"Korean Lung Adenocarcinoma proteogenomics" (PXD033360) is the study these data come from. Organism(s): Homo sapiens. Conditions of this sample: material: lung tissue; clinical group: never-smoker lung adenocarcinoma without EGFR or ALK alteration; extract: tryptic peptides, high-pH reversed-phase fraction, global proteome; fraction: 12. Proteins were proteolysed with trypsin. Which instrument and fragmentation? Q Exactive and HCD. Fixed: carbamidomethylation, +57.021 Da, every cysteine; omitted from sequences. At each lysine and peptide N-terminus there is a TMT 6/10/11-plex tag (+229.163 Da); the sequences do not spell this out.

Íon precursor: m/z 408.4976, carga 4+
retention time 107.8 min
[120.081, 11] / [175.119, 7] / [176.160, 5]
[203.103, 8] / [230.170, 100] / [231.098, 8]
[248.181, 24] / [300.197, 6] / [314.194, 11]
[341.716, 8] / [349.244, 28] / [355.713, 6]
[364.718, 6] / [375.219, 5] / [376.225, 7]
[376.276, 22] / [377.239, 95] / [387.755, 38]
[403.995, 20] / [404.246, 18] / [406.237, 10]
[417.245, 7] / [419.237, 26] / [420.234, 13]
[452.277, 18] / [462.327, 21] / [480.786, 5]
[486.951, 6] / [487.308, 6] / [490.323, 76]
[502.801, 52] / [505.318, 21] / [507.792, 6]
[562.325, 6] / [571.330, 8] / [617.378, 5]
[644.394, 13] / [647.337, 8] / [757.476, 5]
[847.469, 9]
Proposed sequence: FLHTEIREK
Probability: 99%
Modified residues: only the fixed ones; Molecular formula: C69[13C]8H125N17[15N]2O19; Theoretical neutral mass: 1629.9608 Da; Precursor error: +0.3 ppm; Intensity explained: 85%; Bond coverage: 7 of 8; From protein: Presequence protease, mitochondrial (PITRM1, Q5JRX3); Residues: 894-902; Species: Homo sapiens; Precursor neutral mass: 1629.961 Da; Order not shown by the fragments: I6-R7
Peak identities: 230.170 = whole tag; 377.239 = b1; 490.323 = b2; 502.801 = y6^2; 387.755 = y4^2; 349.244 = a1; 419.237 = b8^3; 376.276 = y1; 462.327 = a2; 505.318 = y2; 403.995 = p-H2O^4; 404.246 = p-H2O^4+i; 452.277 = y5^2; 420.234 = b5-H2O^2; 644.394 = y3-NH3; 120.081 = imm(F); 314.194 = b3^2; 571.330 = y7^2; 231.098 = int. TE; 203.103 = int. TE-CO; 376.225 = b7^3; 355.713 = b4-H2O^2; 562.325 = y7-H2O^2; 487.308 = y2-H2O; 364.718 = b4^2; 757.476 = y4-NH3